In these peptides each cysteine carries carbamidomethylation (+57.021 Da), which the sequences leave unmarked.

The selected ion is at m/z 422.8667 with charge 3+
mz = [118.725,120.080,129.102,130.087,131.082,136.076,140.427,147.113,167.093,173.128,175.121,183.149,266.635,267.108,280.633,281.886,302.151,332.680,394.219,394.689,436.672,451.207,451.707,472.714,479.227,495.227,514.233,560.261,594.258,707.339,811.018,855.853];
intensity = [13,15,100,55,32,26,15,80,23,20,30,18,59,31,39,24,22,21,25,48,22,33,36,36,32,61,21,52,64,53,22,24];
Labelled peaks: 147.113 -> y1 +K, 479.227 -> y4 +NSM, 594.258 -> y5 +D, 707.339 -> y6 +I, 451.207 -> y8(2+) +GH, 267.108 -> b2 +HE, 560.261 -> b5 +VGH, 280.633 -> b5(2+), 394.689 -> b7(2+) +ID, 451.707 -> b8(2+) +N, 495.227 -> b9(2+) +S, 129.102 -> y1-H2O, 130.087 -> y1-NH3
Putative peptide: HEVGHIDNSMK
Confidence: very strong
Modified residues: none
Molecular formula: C52H83N17O18S
Theoretical neutral mass: 1265.5823 Da
Precursor mass error: -3.2 ppm
Cleavages seen: 8 of 10
Protein match: Endoplasmic reticulum-Golgi intermediate compartment protein 1 (ERGIC1, Q969X5)
Neutral mass: 1265.578 Da

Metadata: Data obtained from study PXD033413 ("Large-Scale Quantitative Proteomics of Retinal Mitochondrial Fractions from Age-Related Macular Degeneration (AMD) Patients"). The sample was obtained from Homo sapiens. Conditions of this sample: material: retinal pigment epithelium, organelle-enriched fraction; clinical group: no AMD (Minnesota Grading System stage 1). Proteolysis was carried out with trypsin. Mass spectrometer used: Orbitrap Fusion Lumos.